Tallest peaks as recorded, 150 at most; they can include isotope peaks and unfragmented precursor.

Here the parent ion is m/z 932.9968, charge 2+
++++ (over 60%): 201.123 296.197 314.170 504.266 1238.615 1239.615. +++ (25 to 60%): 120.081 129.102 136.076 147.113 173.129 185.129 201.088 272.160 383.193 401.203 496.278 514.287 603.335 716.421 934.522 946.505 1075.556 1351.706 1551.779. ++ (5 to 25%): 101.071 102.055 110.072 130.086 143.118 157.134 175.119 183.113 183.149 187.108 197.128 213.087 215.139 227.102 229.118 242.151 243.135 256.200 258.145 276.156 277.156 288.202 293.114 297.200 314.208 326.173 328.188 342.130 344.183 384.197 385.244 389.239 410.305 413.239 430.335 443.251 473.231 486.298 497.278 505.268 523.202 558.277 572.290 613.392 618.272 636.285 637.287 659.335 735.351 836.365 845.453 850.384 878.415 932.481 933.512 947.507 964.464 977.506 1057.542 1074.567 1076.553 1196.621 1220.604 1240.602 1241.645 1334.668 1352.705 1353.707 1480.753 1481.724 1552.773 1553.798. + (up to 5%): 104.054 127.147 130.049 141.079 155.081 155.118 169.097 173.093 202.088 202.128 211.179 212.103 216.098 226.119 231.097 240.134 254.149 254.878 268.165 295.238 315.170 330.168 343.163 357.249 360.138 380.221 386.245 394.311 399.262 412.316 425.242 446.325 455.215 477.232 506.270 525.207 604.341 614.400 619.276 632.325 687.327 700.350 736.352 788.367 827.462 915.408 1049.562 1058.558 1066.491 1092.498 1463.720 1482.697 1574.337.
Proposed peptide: ISIAEIYETELVDIEK [confident]
Error: +3.9 ppm; Share of listed intensity explained: 69%; Protein match: Alpha-soluble NSF attachment protein (NAPA, P54920); Observed mass: 1863.979 Da
Fragment ions:
| m/z | ion |
|---|---|
| 1238.615 | y10 |
| 201.123 | b2 |
| 296.197 | b3-H2O |
| 314.170 | internal IAE |
| 504.266 | y4 |
| 1239.615 | y10 isotope |
| 401.203 | internal SIAE |
| 1075.556 | y9 |
| 946.505 | y8 |
| 136.076 | imm Y |
| 1351.706 | y11 |
| 201.088 | internal AE |
| 514.287 | b5 |
| 496.278 | b5-H2O |
| 603.335 | y5 |
| 272.160 | internal SIA |
| 173.129 | a2 |
| 147.113 | y1 |
| 129.102 | y1-H2O |
| 716.421 | y6 |
| 185.129 | internal IA |
| 1551.779 | y13 |
| 1480.753 | y12 |
| 1352.705 | y11 isotope |
| 243.135 | internal EI |
| 276.156 | y2 |
| 183.113 | b2-H2O |
| 1076.553 | y9 isotope |
| 1552.773 | y13 isotope |
| 947.507 | y8 isotope |
| 258.145 | y2-H2O |
| 130.086 | y1-NH3 |
| 314.208 | b3 |
| 389.239 | y3 |
| 229.118 | internal DI |
| 385.244 | b4 |
| 845.453 | y7 |
| 505.268 | y4 isotope |
| 215.139 | internal EI-CO |
| 326.173 | internal TEL-H2O |
| 102.055 | imm E |
| 344.183 | internal TEL |
| 157.134 | internal IA-CO |
| 213.087 | internal ET-H2O |
| 497.278 | b5-H2O isotope |
| 1353.707 | y11 2nd isotope |
| 293.114 | internal YE |
| 1057.542 | y9-H2O |
| 277.156 | internal IY |
| 523.202 | internal YETE |
| 1334.668 | y11-NH3 |
| 328.188 | internal LVD |
| 1220.604 | y10-H2O |
| 443.251 | internal TELV |
| 297.200 | b3-H2O isotope |
| 342.130 | internal ETE-H2O |
| 254.149 | internal SIA-H2O |
| 604.341 | y5 isotope |
| 231.097 | internal ET |
| 1463.720 | y12-NH3 |
| 827.462 | y7-H2O |
| 360.138 | internal ETE |
| 173.093 | internal AE-CO |
| 357.249 | a4 |
| 506.270 | y4 2nd isotope |
| 386.245 | b4 isotope |
| 477.232 | internal AEIY |
| 202.128 | b2 isotope |

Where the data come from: Species sampled: Homo sapiens. The sample: material: liver tissue; method: LC-MS/MS, Q Exactive HF. Fragmented using HCD.